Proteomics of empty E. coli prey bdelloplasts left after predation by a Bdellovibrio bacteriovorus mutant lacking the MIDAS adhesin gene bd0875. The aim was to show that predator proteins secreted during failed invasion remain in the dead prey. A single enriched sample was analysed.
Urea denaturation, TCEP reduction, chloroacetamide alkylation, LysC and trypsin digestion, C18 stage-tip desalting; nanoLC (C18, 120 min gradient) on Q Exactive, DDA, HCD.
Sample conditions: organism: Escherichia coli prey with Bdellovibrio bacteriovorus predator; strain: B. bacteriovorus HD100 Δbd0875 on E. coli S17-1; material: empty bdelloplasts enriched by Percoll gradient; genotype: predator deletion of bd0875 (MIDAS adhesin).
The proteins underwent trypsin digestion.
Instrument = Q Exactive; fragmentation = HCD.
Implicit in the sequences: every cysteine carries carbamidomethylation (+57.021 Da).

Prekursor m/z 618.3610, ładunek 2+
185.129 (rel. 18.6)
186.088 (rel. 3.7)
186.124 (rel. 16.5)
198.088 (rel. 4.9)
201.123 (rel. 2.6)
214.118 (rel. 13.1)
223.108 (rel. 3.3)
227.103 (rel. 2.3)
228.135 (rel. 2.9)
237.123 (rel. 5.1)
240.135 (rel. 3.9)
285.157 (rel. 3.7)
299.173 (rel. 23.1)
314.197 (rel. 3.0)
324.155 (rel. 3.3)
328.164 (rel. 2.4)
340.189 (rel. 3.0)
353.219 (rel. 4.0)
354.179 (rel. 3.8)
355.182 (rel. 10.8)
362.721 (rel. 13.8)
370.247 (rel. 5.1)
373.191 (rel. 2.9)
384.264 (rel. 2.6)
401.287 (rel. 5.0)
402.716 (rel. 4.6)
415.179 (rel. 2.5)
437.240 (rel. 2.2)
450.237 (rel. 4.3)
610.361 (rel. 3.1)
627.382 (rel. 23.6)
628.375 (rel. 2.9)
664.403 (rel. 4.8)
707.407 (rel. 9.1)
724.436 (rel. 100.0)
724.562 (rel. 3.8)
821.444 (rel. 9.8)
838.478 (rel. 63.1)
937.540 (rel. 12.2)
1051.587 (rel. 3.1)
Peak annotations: 401.287: y3, 627.382: y5, 314.197: y5++, 724.436: y6, 362.721: y6++, 838.478: y7, 937.540: y8, 1051.587: y9, 185.129: b2, 299.173: b3, 384.264: y3-NH3, 610.361: y5-NH3, 707.407: y6-NH3, 821.444: y7-NH3, 186.088: int. AN, 186.124: int. NV-CO, 214.118: int. NV, 227.103: int. PE, 285.157: int. ANV, 324.155: int. PPE, 328.164: int. NVN, 340.189: int. PEL, 437.240: int. PPEL
Sequence: LANVNPPELLR
Confidence: 0.99
Modified residues: none
Formula: C55H94N16O16
Precursor mass error: +3.3 ppm
Cleavages seen: 6 of 10
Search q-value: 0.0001
Neutral mass: 1234.707 Da
Order not shown by the fragments: L1-A2, P7-E8, L9-R11